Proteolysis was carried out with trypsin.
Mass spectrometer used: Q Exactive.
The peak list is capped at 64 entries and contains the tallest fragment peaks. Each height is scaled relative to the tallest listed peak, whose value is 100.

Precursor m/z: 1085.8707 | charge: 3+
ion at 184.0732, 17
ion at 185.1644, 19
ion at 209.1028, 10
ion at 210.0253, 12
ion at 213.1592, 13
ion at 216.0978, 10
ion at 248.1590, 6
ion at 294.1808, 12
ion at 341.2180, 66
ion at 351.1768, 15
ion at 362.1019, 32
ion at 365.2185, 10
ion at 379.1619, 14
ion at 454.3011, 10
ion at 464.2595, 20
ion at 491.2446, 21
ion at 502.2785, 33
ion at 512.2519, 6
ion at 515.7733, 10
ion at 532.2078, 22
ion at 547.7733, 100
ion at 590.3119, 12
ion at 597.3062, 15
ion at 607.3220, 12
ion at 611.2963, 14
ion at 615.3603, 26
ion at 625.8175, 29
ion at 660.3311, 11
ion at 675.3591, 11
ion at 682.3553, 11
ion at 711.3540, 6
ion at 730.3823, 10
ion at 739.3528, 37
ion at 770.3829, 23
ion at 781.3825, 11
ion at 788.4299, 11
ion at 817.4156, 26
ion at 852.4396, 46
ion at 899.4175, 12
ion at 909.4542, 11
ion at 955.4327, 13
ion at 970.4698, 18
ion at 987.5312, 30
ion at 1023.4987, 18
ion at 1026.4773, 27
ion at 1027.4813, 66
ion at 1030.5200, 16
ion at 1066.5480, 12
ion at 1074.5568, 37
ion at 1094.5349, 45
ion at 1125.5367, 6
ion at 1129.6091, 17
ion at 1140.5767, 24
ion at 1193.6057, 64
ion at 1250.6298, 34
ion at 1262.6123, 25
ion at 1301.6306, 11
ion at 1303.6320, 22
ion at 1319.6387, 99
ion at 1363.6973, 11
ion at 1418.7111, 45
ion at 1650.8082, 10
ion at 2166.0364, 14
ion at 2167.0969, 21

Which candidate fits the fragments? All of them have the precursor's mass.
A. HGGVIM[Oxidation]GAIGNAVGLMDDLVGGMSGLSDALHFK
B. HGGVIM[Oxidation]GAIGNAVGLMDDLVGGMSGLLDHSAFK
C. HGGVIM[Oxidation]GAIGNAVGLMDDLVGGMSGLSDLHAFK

Best fit: C
How many b and y ions match? 26 for A, 25 for B and 28 for C.

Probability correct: 99%
Peak identities:
- y2, 294.1808
- y3, 365.2185
- y4, 502.2785
- y5, 615.3603
- y6, 730.3823
- y7, 817.4156
- y9, 987.5312
- y10, 1074.5568
- y12, 1262.6123
- y13, 1319.6387
- y13(2+), 660.3311
- y14, 1418.7111
- b4, 351.1768
- b5, 464.2595
- b6, 611.2963
- b8, 739.3528
- b9, 852.4396
- b10, 909.4542
- b11, 1023.4987
- b11(2+), 512.2519
- b12, 1094.5349
- b12(2+), 547.7733
- b13, 1193.6057
- b13(2+), 597.3062
- b14, 1250.6298
- b14(2+), 625.8175
- b15, 1363.6973
- b15(2+), 682.3553
- y13-H2O, 1301.6306
- b8-CH4SO, 675.3591
- b13-CH4SO, 1129.6091
- a8, 711.3540
- a12, 1066.5480
- internal VI-CO, 185.1644
- internal HA, 209.1028
- internal VI, 213.1592
- internal AVGL, 341.2180
- internal MDD, 362.1019